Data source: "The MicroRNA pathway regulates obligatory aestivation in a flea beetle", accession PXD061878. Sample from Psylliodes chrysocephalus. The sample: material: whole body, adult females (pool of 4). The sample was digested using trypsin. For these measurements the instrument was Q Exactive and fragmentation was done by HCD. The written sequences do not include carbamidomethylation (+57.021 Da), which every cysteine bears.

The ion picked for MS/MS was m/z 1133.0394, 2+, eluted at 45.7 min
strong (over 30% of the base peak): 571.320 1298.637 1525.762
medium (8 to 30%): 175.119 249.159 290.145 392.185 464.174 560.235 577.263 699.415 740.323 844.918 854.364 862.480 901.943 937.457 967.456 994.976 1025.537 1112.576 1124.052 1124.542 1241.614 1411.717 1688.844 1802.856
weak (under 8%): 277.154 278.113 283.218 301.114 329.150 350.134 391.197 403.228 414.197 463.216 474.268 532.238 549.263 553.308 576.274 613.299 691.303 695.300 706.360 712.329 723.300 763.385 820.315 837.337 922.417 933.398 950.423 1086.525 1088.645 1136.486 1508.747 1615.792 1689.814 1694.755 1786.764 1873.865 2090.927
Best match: LYDANYNIGESYYKPALDR (confidence 90%)
Modifications: none
Mass error: -4.7 ppm
Explained intensity: 91%
Bond coverage: 17 of 18
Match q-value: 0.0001
Taxon: Psylliodes chrysocephalus
Measured neutral mass: 2264.064 Da
Labelled peaks:
175.119 y(1) +R
290.145 y(2) +D
403.228 y(3) +L
474.268 y(4) +A
571.320 y(5) +P
699.415 y(6) +K
862.480 y(7) +Y
1025.537 y(8) +Y
1112.576 y(9) +S
1241.614 y(10) +E
1298.637 y(11) +G
1411.717 y(12) +I
706.360 y(12)²⁺
1525.762 y(13) +N
763.385 y(13)²⁺
1688.844 y(14) +Y
844.918 y(14)²⁺
1802.856 y(15) +N
901.943 y(15)²⁺
937.457 y(16)²⁺ +A
994.976 y(17)²⁺ +D
277.154 b(2) +LY
392.185 b(3) +D
463.216 b(4) +A
577.263 b(5) +N
740.323 b(6) +Y
854.364 b(7) +N
967.456 b(8) +I
1694.755 b(14)
553.308 y(5)-H2O
1508.747 y(13)-NH3
560.235 b(5)-NH3
723.300 b(6)-NH3
837.337 b(7)-NH3
950.423 b(8)-NH3
1136.486 b(10)-NH3
249.159 a(2)
549.263 a(5)
712.329 a(6)
1124.052 prec-H2O²⁺
1124.542 prec-NH3²⁺
278.113 internal NY
301.114 internal DAN
350.134 internal YDA
391.197 internal YNI
414.197 internal NIGE
464.174 internal YDAN